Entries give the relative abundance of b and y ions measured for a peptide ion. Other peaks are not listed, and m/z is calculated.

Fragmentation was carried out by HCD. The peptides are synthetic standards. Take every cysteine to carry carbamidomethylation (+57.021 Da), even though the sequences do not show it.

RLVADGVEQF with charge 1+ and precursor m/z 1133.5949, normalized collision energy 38
(166.0863, 2) = y1; (270.1924, 6) = b2; (294.1448, 2) = y2
(369.2609, 5) = b3; (440.2980, 13) = b4; (555.3250, 100) = b5
(612.3464, 3) = b6; (840.4574, 11) = b8; (968.5160, 3) = b9

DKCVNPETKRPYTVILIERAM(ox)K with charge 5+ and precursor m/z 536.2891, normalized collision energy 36
(147.1128, 100) = y1; (244.1292, 39) = b2; (294.1482, 7) = y2
(309.1392, 23) = b5^2+; (325.6682, 2) = y5^2+; (357.6656, 7) = b6^2+
(382.2102, 30) = y6^2+; (404.1598, 62) = b3; (438.7522, 58) = y7^2+
(495.2943, 40) = y8^2+; (503.2282, 52) = b4; (521.2864, 23) = y4
(535.9764, 23) = y13^3+; (544.8284, 18) = y9^2+; (578.6747, 7) = y14^3+
(595.3523, 10) = y10^2+; (612.3572, 52) = y15^3+; (617.2712, 50) = b5
(639.0084, 18) = b16^3+; (650.3290, 58) = y5; (655.3715, 29) = y16^3+
(687.7224, 54) = y17^3+; (725.7366, 10) = y18^3+; (763.4131, 76) = y6
(803.4609, 7) = y13^2+; (876.4971, 55) = y7; (901.4669, 6) = b15^2+
(918.0322, 8) = y15^2+; (989.5812, 15) = y8

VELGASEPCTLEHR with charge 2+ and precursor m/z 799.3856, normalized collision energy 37
(175.1190, 17) = y1; (229.1183, 46) = b2; (312.1779, 26) = y2
(342.2024, 3) = b3; (441.2205, 4) = y3; (456.7214, 11) = y7^2+
(554.3045, 5) = y4; (628.7880, 2) = y11^2+; (655.3522, 9) = y5
(815.3829, 7) = y6; (912.4356, 100) = y7; (1041.4781, 13) = y8
(1128.5103, 29) = y9; (1199.5474, 11) = y10; (1256.5688, 32) = y11
(1369.6528, 12) = y12

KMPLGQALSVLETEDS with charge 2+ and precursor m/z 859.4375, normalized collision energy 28
(106.0499, 12) = y1; (221.0768, 32) = y2; (260.1427, 29) = b2
(350.1194, 21) = y3; (451.1671, 52) = y4; (463.7600, 6) = b9^2+
(470.2795, 17) = b4; (513.2943, 14) = b10^2+; (527.3010, 5) = b5
(569.8363, 18) = b11^2+; (580.2097, 22) = y5; (634.3575, 20) = b12^2+
(655.3596, 24) = b6; (684.8814, 24) = b13^2+; (693.2938, 27) = y6
(726.3967, 28) = b7; (749.4027, 12) = b14^2+; (792.3622, 5) = y7
(806.9162, 11) = b15^2+; (839.4808, 56) = b8; (926.5128, 31) = b9
(992.4783, 3) = y9; (1025.5812, 100) = b10; (1063.5154, 3) = y10
(1138.6653, 76) = b11; (1267.7079, 68) = b12; (1368.7555, 14) = b13
(1458.7322, 3) = y14

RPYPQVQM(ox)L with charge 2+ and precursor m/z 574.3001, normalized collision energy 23
(132.1019, 2) = y1; (254.1611, 29) = b2; (279.1373, 48) = y2
(371.2057, 5) = b6^2+; (407.1959, 19) = y3; (417.2245, 28) = b3
(435.2350, 26) = b7^2+; (506.2643, 6) = y4; (508.7527, 100) = b8^2+
(514.2772, 2) = b4; (642.3358, 16) = b5; (731.3756, 23) = y6
(741.4042, 47) = b6; (869.4628, 69) = b7; (894.4390, 19) = y7
(1016.4982, 10) = b8

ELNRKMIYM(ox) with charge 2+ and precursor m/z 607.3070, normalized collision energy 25
(166.0532, 94) = y1; (243.1339, 6) = b2; (329.1166, 95) = y2
(442.2006, 12) = y3; (443.2524, 6) = b7^2+; (486.2437, 11) = y7^2+
(513.2780, 6) = b4; (524.7841, 36) = b8^2+; (542.7857, 21) = y8^2+
(641.3729, 15) = b5; (701.3361, 8) = y5; (772.4134, 34) = b6
(885.4975, 100) = b7; (971.4801, 10) = y7; (1048.5608, 48) = b8

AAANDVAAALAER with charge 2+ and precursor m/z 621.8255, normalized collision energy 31
(143.0815, 26) = b2; (175.1190, 6) = y1; (214.1186, 11) = b3
(304.1616, 3) = y2; (328.1616, 4) = b4; (375.1987, 10) = y3
(443.1885, 10) = b5; (488.2827, 10) = y4; (542.2569, 4) = b6
(559.3198, 21) = y5; (613.2940, 3) = b7; (630.3569, 42) = y6
(701.3940, 100) = y7; (800.4625, 32) = y8; (915.4894, 25) = y9
(1029.5323, 18) = y10; (1100.5695, 9) = y11

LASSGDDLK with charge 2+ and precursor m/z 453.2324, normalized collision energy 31
(147.1128, 23) = y1; (185.1284, 37) = b2; (260.1969, 33) = y2
(375.2238, 13) = y3; (547.2722, 19) = y5; (634.3043, 26) = y6
(721.3363, 100) = y7; (792.3734, 50) = y8

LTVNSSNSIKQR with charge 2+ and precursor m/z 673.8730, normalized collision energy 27
(175.1190, 13) = y1; (215.1390, 30) = b2; (303.1775, 15) = y2
(428.2504, 10) = b4; (431.2725, 18) = y3; (460.2514, 4) = y8^2+
(517.2729, 48) = y9^2+; (544.3566, 4) = y4; (566.8071, 100) = y10^2+
(617.3309, 54) = y11^2+; (631.3886, 10) = y5; (745.4315, 15) = y6
(832.4636, 33) = y7; (919.4955, 49) = y8; (1033.5385, 63) = y9
(1132.6069, 25) = y10